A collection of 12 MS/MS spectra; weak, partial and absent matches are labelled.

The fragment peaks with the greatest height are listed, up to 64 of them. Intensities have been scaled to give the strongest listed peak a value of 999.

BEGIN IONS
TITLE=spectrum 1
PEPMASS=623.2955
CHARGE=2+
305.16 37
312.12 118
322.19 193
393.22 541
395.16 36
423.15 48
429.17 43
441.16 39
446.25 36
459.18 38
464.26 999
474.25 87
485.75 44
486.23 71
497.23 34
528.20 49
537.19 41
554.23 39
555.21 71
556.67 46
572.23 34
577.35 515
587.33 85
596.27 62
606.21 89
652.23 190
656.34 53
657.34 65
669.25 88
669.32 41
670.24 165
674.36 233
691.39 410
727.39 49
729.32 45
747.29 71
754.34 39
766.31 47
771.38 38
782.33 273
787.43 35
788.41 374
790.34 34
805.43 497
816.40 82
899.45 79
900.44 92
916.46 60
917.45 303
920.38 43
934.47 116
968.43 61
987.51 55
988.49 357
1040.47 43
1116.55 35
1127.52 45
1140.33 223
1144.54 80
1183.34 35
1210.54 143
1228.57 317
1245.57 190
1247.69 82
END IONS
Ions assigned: 312.12 is b3; 322.19 is y2; 393.22 is y3; 423.15 is b4-H2O; 441.16 is b4; 446.25 is y4-H2O; 464.26 is y4; 537.19 is b5-H2O; 555.21 is b5; 577.35 is y5; 652.23 is b6-NH3; 669.25 is b6; 674.36 is y6-NH3; 691.39 is y6; 754.34 is a7; 782.33 is b7; 788.41 is y7-NH3; 805.43 is y7; 916.46 is y8-H2O; 917.45 is y8-NH3; 934.47 is y8; 987.51 is y9-H2O; 988.49 is y9-NH3; 1116.55 is y10
Interpretation: EE(-18.01)AENNLAAFR (confidence 45%); E(-18.01)EAENNLAAFR (confidence 35%)
The peaks do not settle the modification site.

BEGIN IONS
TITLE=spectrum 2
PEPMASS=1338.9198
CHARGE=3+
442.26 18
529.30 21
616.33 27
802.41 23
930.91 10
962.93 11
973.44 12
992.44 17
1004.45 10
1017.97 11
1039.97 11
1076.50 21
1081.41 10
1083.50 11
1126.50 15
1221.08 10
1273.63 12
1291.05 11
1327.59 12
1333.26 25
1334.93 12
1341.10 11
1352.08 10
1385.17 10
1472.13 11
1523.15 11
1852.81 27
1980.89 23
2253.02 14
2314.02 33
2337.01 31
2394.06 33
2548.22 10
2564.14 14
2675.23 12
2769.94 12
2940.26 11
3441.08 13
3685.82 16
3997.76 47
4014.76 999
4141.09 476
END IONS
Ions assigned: 442.26 is y4; 529.30 is y5; 616.33 is y6; 802.41 is y7; 973.44 is b17-H2O++; 1017.97 is b18++; 1126.50 is y22++; 1291.05 is b24++; 1333.26 is precursor-NH3+++; 1852.81 is y17; 1980.89 is y19; 2564.14 is b24-NH3; 2940.26 is b27; 4014.76 is precursor
Interpretation: YLAGSTIYFHC(+57.02)DN(+0.98)GYSLAGAETSTC(+57.02)QADGTWSSPTPK (confidence 65%)

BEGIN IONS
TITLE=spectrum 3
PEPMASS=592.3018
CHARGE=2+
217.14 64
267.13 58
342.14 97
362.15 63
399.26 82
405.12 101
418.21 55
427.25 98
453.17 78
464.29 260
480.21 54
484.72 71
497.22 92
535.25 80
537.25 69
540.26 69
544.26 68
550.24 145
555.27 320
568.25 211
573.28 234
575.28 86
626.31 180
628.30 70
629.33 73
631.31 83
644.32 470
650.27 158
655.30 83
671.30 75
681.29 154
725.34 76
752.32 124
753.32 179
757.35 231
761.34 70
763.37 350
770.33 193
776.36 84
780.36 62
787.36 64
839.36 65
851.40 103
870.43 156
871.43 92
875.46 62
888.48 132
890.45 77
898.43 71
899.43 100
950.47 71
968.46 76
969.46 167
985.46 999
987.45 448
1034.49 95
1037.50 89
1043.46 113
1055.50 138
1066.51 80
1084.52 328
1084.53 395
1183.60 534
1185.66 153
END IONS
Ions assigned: 399.26 is a4; 418.21 is y4; 427.25 is b4; 484.72 is y9-NH3++; 555.27 is y5; 626.31 is y6; 629.33 is b6; 757.35 is y7; 870.43 is y8; 950.47 is b9-H2O; 968.46 is b9; 985.46 is y9; 1037.50 is b10; 1066.51 is y10-H2O; 1084.52 is y10; 1183.60 is precursor
Interpretation: VVDLMAHMAS(-18.01)K (confidence 40%)

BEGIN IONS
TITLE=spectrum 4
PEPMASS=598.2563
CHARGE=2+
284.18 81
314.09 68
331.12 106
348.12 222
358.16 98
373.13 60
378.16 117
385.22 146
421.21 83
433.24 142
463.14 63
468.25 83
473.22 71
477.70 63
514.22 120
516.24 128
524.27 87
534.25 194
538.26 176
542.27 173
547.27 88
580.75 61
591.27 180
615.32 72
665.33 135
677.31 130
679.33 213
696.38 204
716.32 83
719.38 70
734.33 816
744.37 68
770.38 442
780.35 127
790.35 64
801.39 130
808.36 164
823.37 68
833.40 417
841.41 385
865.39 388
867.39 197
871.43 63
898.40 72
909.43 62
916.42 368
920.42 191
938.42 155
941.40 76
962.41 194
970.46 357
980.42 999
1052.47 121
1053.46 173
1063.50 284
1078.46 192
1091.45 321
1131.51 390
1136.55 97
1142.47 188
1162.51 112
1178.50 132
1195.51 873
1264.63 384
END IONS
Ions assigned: 284.18 is y2; 314.09 is b3-NH3; 331.12 is b3; 385.22 is y3; 468.25 is y4-CH4SO; 615.32 is y5-CH4SO; 679.33 is y5; 744.37 is y6-CH4SO; 790.35 is y6-H2O; 801.39 is y7-CH4SO; 808.36 is y6; 865.39 is y7; 916.42 is y8-CH4SO; 962.41 is y8-H2O; 980.42 is y8; 1091.45 is y9-NH3; 1195.51 is precursor
Interpretation: SQN(+0.98)GEFM(+15.99)THK (confidence 99%)
Calculated mass: 1194.4975 Da
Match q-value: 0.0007
Order not shown by the fragments: S1-Q2, F6-M7, H9-K10

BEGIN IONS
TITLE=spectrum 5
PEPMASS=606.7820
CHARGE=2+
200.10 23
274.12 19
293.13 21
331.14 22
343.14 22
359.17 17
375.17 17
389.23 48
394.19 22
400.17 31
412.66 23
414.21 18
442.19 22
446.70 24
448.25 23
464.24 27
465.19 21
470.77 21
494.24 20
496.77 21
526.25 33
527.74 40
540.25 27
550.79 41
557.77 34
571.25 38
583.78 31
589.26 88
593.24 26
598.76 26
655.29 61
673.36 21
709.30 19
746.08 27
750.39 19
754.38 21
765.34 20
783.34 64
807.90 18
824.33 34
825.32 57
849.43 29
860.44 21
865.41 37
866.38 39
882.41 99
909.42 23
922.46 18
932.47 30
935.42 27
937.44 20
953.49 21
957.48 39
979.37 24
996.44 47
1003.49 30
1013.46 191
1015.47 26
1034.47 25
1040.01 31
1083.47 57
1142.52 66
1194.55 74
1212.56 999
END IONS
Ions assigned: 200.10 is b2; 331.14 is b3; 359.17 is int(QMV); 389.23 is y3; 526.25 is y4; 571.25 is y9++; 655.29 is y5; 765.34 is y6-H2O; 783.34 is y6; 824.33 is b7; 882.41 is y7; 996.44 is y8-NH3; 1013.46 is y8
Interpretation: AQMVQEDLEK + a sodium ion in place of a proton (+21.982 Da) (site open) (confidence 90%)

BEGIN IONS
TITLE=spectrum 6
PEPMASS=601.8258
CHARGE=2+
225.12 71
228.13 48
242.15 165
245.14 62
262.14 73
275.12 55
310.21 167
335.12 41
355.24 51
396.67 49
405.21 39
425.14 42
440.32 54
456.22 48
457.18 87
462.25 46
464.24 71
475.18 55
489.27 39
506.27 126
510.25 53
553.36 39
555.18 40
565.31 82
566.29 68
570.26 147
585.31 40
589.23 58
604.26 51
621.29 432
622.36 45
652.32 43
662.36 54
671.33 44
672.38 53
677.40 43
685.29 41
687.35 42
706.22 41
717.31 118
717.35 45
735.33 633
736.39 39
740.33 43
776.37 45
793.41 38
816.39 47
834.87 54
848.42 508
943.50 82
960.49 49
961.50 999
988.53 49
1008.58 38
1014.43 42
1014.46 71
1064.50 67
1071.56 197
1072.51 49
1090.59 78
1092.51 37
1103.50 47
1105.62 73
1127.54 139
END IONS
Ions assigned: 228.13 is int(IN); 242.15 is b2; 262.14 is y2; 355.24 is b3; 475.18 is int(N(+0.98)MLD); 506.27 is y4; 604.26 is y5-NH3; 621.29 is y5; 717.31 is y6-H2O; 735.33 is y6; 848.42 is y7; 943.50 is y8-H2O; 961.50 is y8; 1071.56 is y9-H2O; 1072.51 is y9-NH3
Interpretation: IQLINN(+0.98)MLDK (confidence 98%)
Calculated mass: 1201.6377 Da
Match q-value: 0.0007
Order not shown by the fragments: I1-Q2, M7-L8, D9-K10

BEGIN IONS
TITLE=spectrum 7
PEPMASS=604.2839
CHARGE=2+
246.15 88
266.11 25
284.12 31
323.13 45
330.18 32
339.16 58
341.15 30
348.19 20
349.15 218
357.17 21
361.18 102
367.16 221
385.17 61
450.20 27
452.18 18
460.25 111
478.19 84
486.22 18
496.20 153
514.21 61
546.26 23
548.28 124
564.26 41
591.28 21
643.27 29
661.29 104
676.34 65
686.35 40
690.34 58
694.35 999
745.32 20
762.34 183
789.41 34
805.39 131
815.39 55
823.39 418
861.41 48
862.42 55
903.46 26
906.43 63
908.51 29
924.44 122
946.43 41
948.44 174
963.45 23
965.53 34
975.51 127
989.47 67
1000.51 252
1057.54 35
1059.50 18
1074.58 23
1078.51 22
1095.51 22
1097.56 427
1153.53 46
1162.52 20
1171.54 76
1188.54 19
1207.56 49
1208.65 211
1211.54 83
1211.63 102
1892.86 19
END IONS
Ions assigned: 246.15 is y2; 266.11 is b3-H2O; 284.12 is b3; 339.16 is y6-NH3++; 357.17 is a4; 361.18 is y3; 367.16 is b4-H2O; 385.17 is b4; 460.25 is y4; 496.20 is b5-H2O; 514.21 is b5; 643.27 is b6-H2O; 661.29 is b6; 676.34 is y6-H2O; 694.35 is y6; 805.39 is y7-H2O; 823.39 is y7; 906.43 is y8-H2O; 924.44 is y8; 989.47 is y9-H2O; 1078.51 is y10
Interpretation: EAT(-18.01)TEFSVDAR (confidence 85%)
Calculated mass: 1206.5517 Da
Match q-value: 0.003
Order not shown by the fragments: A2-T3, A10-R11

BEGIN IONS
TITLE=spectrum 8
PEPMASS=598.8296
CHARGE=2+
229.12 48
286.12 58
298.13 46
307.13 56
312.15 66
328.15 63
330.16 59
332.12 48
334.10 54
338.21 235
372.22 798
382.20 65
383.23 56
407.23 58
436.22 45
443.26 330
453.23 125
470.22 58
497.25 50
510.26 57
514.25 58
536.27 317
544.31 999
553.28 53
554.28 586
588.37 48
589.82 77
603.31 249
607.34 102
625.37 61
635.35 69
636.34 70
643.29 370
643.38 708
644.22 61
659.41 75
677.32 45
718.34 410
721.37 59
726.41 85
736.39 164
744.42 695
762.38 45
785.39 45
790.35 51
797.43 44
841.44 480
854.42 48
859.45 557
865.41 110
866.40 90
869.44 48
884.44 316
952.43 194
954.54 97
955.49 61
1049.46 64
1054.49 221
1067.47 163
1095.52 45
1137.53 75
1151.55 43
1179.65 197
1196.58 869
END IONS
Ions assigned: 330.16 is int(LDT); 338.21 is b3; 372.22 is y3; 443.26 is y4; 453.23 is b4; 536.27 is b5-H2O; 544.31 is y5; 554.28 is b5; 589.82 is precursor-H2O++; 625.37 is y6-H2O; 643.38 is y6; 726.41 is y7-H2O; 736.39 is b7-H2O; 744.42 is y7; 841.44 is y8-H2O; 859.45 is y8
Interpretation: E(-18.01)LLDTVTAPQK (confidence 60%); ELLD(-18.01)TVTAPQK (confidence 25%)
The peaks do not settle the modification site.

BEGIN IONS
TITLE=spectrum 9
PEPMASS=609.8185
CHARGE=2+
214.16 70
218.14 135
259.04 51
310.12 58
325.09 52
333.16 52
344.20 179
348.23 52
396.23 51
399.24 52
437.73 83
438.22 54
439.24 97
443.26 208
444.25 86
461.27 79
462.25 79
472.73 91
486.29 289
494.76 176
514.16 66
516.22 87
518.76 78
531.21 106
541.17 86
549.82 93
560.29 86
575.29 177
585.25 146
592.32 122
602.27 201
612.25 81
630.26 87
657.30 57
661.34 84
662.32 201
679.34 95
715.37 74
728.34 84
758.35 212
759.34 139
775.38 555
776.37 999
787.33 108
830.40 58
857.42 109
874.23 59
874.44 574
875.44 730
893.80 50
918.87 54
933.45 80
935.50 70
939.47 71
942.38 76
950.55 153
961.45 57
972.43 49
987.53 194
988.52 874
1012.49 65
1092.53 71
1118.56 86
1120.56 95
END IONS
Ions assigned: none made
Interpretation: unassigned

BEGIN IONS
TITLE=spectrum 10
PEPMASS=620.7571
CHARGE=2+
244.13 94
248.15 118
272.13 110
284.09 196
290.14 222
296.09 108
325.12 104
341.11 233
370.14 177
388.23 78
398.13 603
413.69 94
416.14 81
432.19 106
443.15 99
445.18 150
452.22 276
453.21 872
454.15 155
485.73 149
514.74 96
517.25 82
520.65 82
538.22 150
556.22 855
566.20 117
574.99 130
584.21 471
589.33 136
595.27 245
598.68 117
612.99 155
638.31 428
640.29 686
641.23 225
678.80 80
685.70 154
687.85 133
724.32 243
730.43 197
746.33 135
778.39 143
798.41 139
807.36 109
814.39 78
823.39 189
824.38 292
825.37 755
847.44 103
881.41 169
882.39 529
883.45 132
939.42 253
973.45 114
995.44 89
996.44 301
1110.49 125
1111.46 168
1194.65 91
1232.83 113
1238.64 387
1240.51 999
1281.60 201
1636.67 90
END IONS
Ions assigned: 284.09 is b3-H2O; 290.14 is y2; 341.11 is b4-H2O; 398.13 is b5-H2O; 416.14 is b5; 453.21 is y3; 584.21 is b6-H2O; 825.37 is y5; 882.39 is y6; 939.42 is y7; 996.44 is y8; 1111.46 is y9; 1240.51 is precursor
Interpretation: EDGGGWWYN(+0.98)R (confidence 90%)
Calculated mass: 1239.4945 Da
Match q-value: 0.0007
Order not shown by the fragments: N9-R10

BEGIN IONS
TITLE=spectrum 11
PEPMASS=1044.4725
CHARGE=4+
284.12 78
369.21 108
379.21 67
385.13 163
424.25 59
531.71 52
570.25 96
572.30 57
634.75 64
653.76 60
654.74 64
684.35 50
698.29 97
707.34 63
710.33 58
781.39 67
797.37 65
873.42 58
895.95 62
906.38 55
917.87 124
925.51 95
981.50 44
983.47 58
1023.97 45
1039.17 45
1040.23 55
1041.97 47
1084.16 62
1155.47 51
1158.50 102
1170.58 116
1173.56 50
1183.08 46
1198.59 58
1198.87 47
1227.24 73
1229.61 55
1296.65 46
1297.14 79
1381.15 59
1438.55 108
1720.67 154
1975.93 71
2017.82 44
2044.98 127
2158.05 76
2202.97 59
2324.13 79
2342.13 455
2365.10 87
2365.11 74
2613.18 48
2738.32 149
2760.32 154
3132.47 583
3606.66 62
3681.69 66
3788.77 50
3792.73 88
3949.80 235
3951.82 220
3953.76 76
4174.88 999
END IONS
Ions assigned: 284.12 is int(PAD); 385.13 is b3; 531.71 is b9++; 653.76 is b11++; 698.29 is b6; 781.39 is y21+++; 797.37 is b7; 983.47 is y8; 1040.23 is precursor-NH3++++; 1198.87 is b32+++; 1720.67 is b15; 1975.93 is y35++; 2017.82 is b18; 2044.98 is y18; 2158.05 is y19; 2324.13 is y21-H2O; 2342.13 is y21; 2738.32 is y25; 3606.66 is y32; 4174.88 is precursor
Interpretation: SHC(+57.02)IAEVENDEMPADLPSLAADFVESKDVC(+57.02)KNYAEAK and a sodium ion in place of a proton (+21.982 Da), position not fixed by the fragments (confidence 40%)

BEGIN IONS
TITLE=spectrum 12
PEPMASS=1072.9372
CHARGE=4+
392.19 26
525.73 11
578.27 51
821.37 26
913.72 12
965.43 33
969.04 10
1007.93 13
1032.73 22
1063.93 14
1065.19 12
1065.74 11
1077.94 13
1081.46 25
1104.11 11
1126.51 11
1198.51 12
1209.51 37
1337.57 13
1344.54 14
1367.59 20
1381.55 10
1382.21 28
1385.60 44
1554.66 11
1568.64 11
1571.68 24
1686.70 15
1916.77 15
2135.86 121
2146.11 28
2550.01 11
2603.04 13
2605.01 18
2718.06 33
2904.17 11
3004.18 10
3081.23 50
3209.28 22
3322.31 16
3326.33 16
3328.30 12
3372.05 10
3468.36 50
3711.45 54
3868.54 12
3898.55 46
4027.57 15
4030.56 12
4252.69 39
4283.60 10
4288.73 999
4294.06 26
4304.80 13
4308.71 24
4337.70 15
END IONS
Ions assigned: 392.19 is y3; 525.73 is b9++; 578.27 is y4; 821.37 is y6; 965.43 is y8; 1063.93 is y18-NH3++; 1337.57 is y11; 1367.59 is b12-H2O; 1381.55 is b35+++; 1385.60 is b12; 1554.66 is b13-NH3; 1568.64 is y13; 1571.68 is b13; 1686.70 is b14; 1916.77 is b16; 2550.01 is b21; 2603.04 is y22; 2718.06 is y23; 2904.17 is y24; 3081.23 is b26; 3209.28 is b27; 3468.36 is b30; 3711.45 is b32; 4288.73 is precursor
Interpretation: FFTSHNGMQFSTWDN(+0.98)DNDKFEGNC(+57.02)AEQDGSGWWMNK (confidence 60%); FFTSHNGMQFSTWDNDN(+0.98)DKFEGNC(+57.02)AEQDGSGWWMNK (confidence 15%); FFTSHNGMQFSTWDNDNDKFEGN(+0.98)C(+57.02)AEQDGSGWWMNK (confidence 10%)
The peaks do not settle the modification site.

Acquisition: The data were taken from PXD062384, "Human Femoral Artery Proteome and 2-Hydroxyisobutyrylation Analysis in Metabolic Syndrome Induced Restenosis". organism=Homo sapiens. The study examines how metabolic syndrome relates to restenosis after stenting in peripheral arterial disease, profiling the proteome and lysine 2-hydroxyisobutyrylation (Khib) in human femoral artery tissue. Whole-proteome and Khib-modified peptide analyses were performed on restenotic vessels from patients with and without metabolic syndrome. The protease here was trypsin. Instrument | timsTOF Pro. These are deconvoluted peaks, so an ion of higher charge, the precursor included, can appear at its 1+ m/z.